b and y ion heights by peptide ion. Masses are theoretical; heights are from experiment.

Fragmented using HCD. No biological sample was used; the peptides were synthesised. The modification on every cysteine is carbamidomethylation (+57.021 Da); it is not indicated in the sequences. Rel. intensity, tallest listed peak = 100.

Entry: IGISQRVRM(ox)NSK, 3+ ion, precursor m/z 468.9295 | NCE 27
ion 171.11: 4 "b2"; ion 529.30: 2 "b9²⁺"
ion 561.30: 12 "y9²⁺"; ion 617.84: 16 "y10²⁺"
ion 629.84: 4 "b11²⁺"; ion 646.35: 100 "y11²⁺"

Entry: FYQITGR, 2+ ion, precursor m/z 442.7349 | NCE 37
ion 175.12: 26 "y1"; ion 232.14: 17 "y2"
ion 311.14: 9 "b2"; ion 333.19: 46 "y3"
ion 439.20: 3 "b3"; ion 446.27: 70 "y4"
ion 574.33: 100 "y5"; ion 737.39: 32 "y6"

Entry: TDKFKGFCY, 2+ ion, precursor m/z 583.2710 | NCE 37
ion 182.08: 76 "y1"; ion 217.08: 34 "b2"
ion 342.11: 100 "y2"; ion 345.18: 17 "b3"
ion 412.72: 3 "b7²⁺"; ion 475.23: 18 "y7²⁺"
ion 489.18: 7 "y3"; ion 492.25: 42 "b4"
ion 492.73: 3 "b8²⁺"; ion 532.75: 3 "y8²⁺"
ion 546.20: 3 "y4"; ion 620.34: 6 "b5"
ion 674.30: 56 "y5"; ion 677.36: 12 "b6"
ion 821.37: 53 "y6"; ion 824.43: 10 "b7"
ion 949.46: 26 "y7"; ion 984.46: 4 "b8"
ion 1064.49: 4 "y8"

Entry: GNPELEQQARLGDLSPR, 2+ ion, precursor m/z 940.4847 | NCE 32
ion 172.07: 4 "b2"; ion 175.12: 11 "y1"
ion 269.12: 2 "b3"; ion 272.17: 14 "y2"
ion 359.20: 5 "y3"; ion 398.17: 3 "b4"
ion 472.29: 100 "y4"; ion 511.25: 2 "b5"
ion 587.31: 2 "y5"; ion 620.84: 19 "y11²⁺"
ion 640.29: 5 "b6"; ion 644.34: 5 "y6"
ion 741.90: 15 "y13²⁺"; ion 757.42: 7 "y7"
ion 768.35: 3 "b7"; ion 806.43: 2 "y14²⁺"
ion 854.95: 16 "y15²⁺"; ion 911.97: 3 "y16²⁺"
ion 1123.55: 5 "b10"; ion 1236.63: 2 "b11"
ion 1408.68: 78 "b13"; ion 1521.77: 3 "b14"
ion 1608.80: 8 "b15"

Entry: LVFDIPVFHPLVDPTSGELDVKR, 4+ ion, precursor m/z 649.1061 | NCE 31
ion 175.12: 12 "y1"; ion 201.64: 1 "y3²⁺"
ion 213.16: 70 "b2"; ion 303.21: 3 "y2"
ion 315.70: 5 "y5²⁺"; ion 360.23: 3 "b3"
ion 380.22: 1 "y6²⁺"; ion 402.28: 15 "y3"
ion 408.73: 6 "y7²⁺"; ion 452.25: 15 "y8²⁺"
ion 475.26: 15 "b4"; ion 502.77: 5 "y9²⁺"
ion 509.28: 2 "y14³⁺"; ion 517.31: 15 "y4"
ion 551.30: 54 "y10²⁺"; ion 554.97: 1 "y15³⁺"
ion 588.34: 2 "b5"; ion 603.99: 3 "y16³⁺"
ion 608.81: 7 "y11²⁺"; ion 630.39: 16 "y5"
ion 658.35: 4 "y12²⁺"; ion 669.36: 67 "y18³⁺"
ion 707.06: 15 "y19³⁺"; ion 714.89: 1 "y13²⁺"
ion 745.40: 4 "y20³⁺"; ion 759.44: 8 "y6"
ion 763.41: 35 "y14²⁺"; ion 794.42: 8 "y21³⁺"
ion 795.44: 3 "b14²⁺"; ion 816.46: 28 "y7"
ion 831.94: 13 "y15²⁺"; ion 903.49: 38 "y8"
ion 905.48: 47 "y16²⁺"; ion 955.01: 5 "y17²⁺"
ion 1003.54: 100 "y18²⁺"; ion 1004.54: 74 "y9"
ion 1060.08: 5 "y19²⁺"; ion 1101.59: 35 "y10"
ion 1117.59: 6 "y20²⁺"; ion 1165.64: 3 "b10"
ion 1216.62: 11 "y11"; ion 1315.69: 4 "y12"
ion 1428.77: 1 "y13"; ion 1525.82: 17 "y14"

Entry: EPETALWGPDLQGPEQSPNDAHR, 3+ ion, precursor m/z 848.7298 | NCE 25
ion 175.12: 3 "y1"; ion 227.10: 2 "b2"
ion 383.21: 5 "y3"; ion 398.69: 5 "y7²⁺"
ion 528.23: 2 "b5"; ion 575.77: 7 "y10²⁺"
ion 604.28: 16 "y11²⁺"; ion 641.31: 9 "b6"
ion 668.31: 3 "y12²⁺"; ion 709.34: 11 "y6"
ion 724.85: 6 "y13²⁺"; ion 782.36: 2 "y14²⁺"
ion 796.37: 11 "y7"; ion 827.39: 9 "b7"
ion 830.89: 28 "y15²⁺"; ion 859.40: 100 "y16²⁺"
ion 884.41: 2 "b8"; ion 924.43: 5 "y8"
ion 952.44: 80 "y17²⁺"; ion 1008.98: 39 "y18²⁺"
ion 1044.50: 11 "y19²⁺"; ion 1095.02: 5 "y20²⁺"
ion 1096.49: 3 "b10"; ion 1150.52: 7 "y10"
ion 1159.54: 2 "y21²⁺"; ion 1207.55: 14 "y11"
ion 1209.58: 3 "b11"; ion 1335.60: 2 "y12"
ion 1337.64: 3 "b12"

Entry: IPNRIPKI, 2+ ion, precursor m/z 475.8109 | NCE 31
ion 132.10: 8 "y1"; ion 211.14: 16 "b2"
ion 241.15: 2 "b4²⁺"; ion 260.20: 6 "y2"
ion 297.69: 2 "b5²⁺"; ion 357.25: 11 "y3"
ion 410.26: 11 "b7²⁺"; ion 419.27: 100 "y7²⁺"
ion 481.29: 21 "b4"; ion 594.37: 9 "b5"
ion 626.43: 2 "y5"; ion 740.48: 18 "y6"
ion 819.52: 4 "b7"; ion 837.53: 52 "y7"

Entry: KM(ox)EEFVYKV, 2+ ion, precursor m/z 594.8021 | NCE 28
ion 118.09: 4 "y1"; ion 246.18: 56 "y2"
ion 276.14: 5 "b2"; ion 405.18: 4 "b3"
ion 409.24: 26 "y3"; ion 508.31: 4 "y4"
ion 534.22: 7 "b4"; ion 536.26: 4 "b8²⁺"
ion 655.38: 7 "y5"; ion 681.29: 18 "b5"
ion 780.36: 82 "b6"; ion 784.42: 4 "y6"
ion 913.47: 16 "y7"; ion 943.42: 100 "b7"
ion 1060.50: 23 "y8"; ion 1071.52: 4 "b8"

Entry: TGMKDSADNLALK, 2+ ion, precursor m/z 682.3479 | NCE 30
ion 147.11: 52 "y1"; ion 159.08: 10 "b2"
ion 260.20: 49 "y2"; ion 290.12: 8 "b3"
ion 331.23: 36 "y3"; ion 418.21: 8 "b4"
ion 460.69: 32 "b9²⁺"; ion 517.23: 20 "b10²⁺"
ion 533.24: 19 "b5"; ion 537.79: 51 "y10²⁺"
ion 552.75: 11 "b11²⁺"; ion 558.36: 25 "y5"
ion 603.31: 27 "y11²⁺"; ion 620.27: 10 "b6"
ion 631.82: 16 "y12²⁺"; ion 744.43: 17 "y7"
ion 806.33: 10 "b8"; ion 831.46: 39 "y8"
ion 920.38: 32 "b9"; ion 946.48: 100 "y9"
ion 1033.46: 23 "b10"; ion 1074.58: 40 "y10"
ion 1104.50: 28 "b11"; ion 1217.58: 14 "b12"

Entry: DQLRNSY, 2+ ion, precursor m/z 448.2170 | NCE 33
ion 182.08: 42 "y1"; ion 244.09: 31 "b2"
ion 269.11: 10 "y2"; ion 383.16: 2 "y3"
ion 513.28: 9 "b4"; ion 539.26: 37 "y4"
ion 627.32: 15 "b5"; ion 652.34: 100 "y5"
ion 714.35: 13 "b6"; ion 780.40: 2 "y6"

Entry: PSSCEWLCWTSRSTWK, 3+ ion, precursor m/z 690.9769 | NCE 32
ion 147.11: 40 "y1"; ion 185.09: 45 "b2"
ion 272.12: 8 "b3"; ion 333.19: 27 "y2"
ion 432.15: 9 "b4"; ion 433.23: 2 "y7²⁺"
ion 434.24: 3 "y3"; ion 521.27: 8 "y4"
ion 526.27: 12 "y8²⁺"; ion 561.20: 25 "b5"
ion 606.28: 26 "y9²⁺"; ion 662.83: 17 "y10²⁺"
ion 677.37: 3 "y5"; ion 747.28: 19 "b6"
ion 755.87: 38 "y11²⁺"; ion 764.40: 23 "y6"
ion 775.83: 3 "b12²⁺"; ion 820.39: 24 "y12²⁺"
ion 860.36: 13 "b7"; ion 865.45: 41 "y7"
ion 869.87: 2 "b14²⁺"; ion 900.40: 23 "y13²⁺"
ion 943.92: 73 "y14²⁺"; ion 987.44: 100 "y15²⁺"
ion 1020.39: 3 "b8"; ion 1051.53: 38 "y8"
ion 1211.56: 49 "y9"; ion 1324.65: 19 "y10"

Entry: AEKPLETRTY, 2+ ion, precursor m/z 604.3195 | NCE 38
ion 201.09: 4 "b2"; ion 283.13: 2 "y2"
ion 439.23: 2 "y3"; ion 440.23: 8 "y7²⁺"
ion 504.28: 5 "y8²⁺"; ion 540.28: 23 "y4"
ion 669.32: 13 "y5"; ion 782.40: 15 "y6"
ion 879.46: 100 "y7"; ion 1007.55: 5 "y8"

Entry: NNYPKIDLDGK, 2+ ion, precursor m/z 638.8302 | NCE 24
ion 147.11: 10 "y1"; ion 204.13: 70 "y2"
ion 229.09: 76 "b2"; ion 319.16: 9 "y3"
ion 392.16: 46 "b3"; ion 432.25: 25 "y4"
ion 443.26: 4 "y8²⁺"; ion 524.79: 22 "y9²⁺"
ion 547.27: 10 "y5"; ion 581.81: 15 "y10²⁺"
ion 617.30: 1 "b5"; ion 660.36: 9 "y6"
ion 730.39: 5 "b6"; ion 788.45: 4 "y7"
ion 845.42: 17 "b7"; ion 885.50: 100 "y8"
ion 958.50: 3 "b8"; ion 1048.57: 17 "y9"
ion 1073.53: 35 "b9"; ion 1130.55: 3 "b10"